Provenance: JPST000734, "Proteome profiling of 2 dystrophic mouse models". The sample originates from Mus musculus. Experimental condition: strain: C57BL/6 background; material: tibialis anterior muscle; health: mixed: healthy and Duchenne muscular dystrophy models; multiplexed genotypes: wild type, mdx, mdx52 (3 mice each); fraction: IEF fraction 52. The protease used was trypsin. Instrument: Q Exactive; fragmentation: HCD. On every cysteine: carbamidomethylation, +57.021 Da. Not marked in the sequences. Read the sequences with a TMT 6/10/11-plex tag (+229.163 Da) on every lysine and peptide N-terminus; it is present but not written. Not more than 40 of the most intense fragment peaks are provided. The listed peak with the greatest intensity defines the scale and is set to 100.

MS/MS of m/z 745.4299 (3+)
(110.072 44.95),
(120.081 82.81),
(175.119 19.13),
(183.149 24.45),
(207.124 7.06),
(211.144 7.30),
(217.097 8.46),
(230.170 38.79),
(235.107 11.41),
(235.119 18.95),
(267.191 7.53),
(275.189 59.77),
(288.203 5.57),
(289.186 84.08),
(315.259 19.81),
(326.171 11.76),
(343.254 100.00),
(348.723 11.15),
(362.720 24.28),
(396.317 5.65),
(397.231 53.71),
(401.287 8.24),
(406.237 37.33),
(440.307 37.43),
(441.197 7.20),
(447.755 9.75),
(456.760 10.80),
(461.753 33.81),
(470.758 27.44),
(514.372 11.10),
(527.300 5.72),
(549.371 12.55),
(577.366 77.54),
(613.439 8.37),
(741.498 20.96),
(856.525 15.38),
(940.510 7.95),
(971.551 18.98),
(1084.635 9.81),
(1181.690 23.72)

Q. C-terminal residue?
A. Arginine (R)

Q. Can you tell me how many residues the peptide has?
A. Residue count: 17.

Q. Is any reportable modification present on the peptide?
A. No, there is none to report.

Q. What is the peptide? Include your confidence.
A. {"IPHFSELPLDDQVILLR": "99%"}

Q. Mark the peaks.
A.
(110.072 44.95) Imm-H,
(120.081 82.81) Imm-F,
(175.119 19.13) y1,
(183.149 24.45) int. LP-28,
(207.124 7.06) int. PH-28,
(211.144 7.30) int. LP,
(217.097 8.46) int. FS-18,
(230.170 38.79) cleaved tag,
(235.107 11.41) int. FS,
(235.119 18.95) int. PH,
(267.191 7.53) ?,
(275.189 59.77) ?,
(288.203 5.57) y2,
(289.186 84.08) b3^2,
(315.259 19.81) a1,
(326.171 11.76) int. PLD,
(343.254 100.00) b1,
(348.723 11.15) ?,
(362.720 24.28) b4^2,
(396.317 5.65) ?,
(397.231 53.71) b5-18^2,
(401.287 8.24) y3,
(406.237 37.33) b5^2,
(440.307 37.43) b2,
(441.197 7.20) int. PLDD,
(447.755 9.75) ?,
(456.760 10.80) ?,
(461.753 33.81) b6-18^2,
(470.758 27.44) b6^2,
(514.372 11.10) y4,
(527.300 5.72) b7^2,
(549.371 12.55) a3,
(577.366 77.54) b3,
(613.439 8.37) y5,
(741.498 20.96) y6,
(856.525 15.38) y7,
(940.510 7.95) b6,
(971.551 18.98) y8,
(1084.635 9.81) y9,
(1181.690 23.72) y10

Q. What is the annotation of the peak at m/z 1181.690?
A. m/z 1181.690 represents y10, namely the last 10 residues (PLDDQVILLR), charge 1+.

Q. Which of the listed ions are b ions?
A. b1, b2, b3, b4, b5, b6 and b7.

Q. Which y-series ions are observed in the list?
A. y1, y2, y3, y4, y5, y6, y7, y8, y9 and y10.

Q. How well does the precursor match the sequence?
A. The theoretical m/z is 745.4297, which gives an error of +0.2 ppm.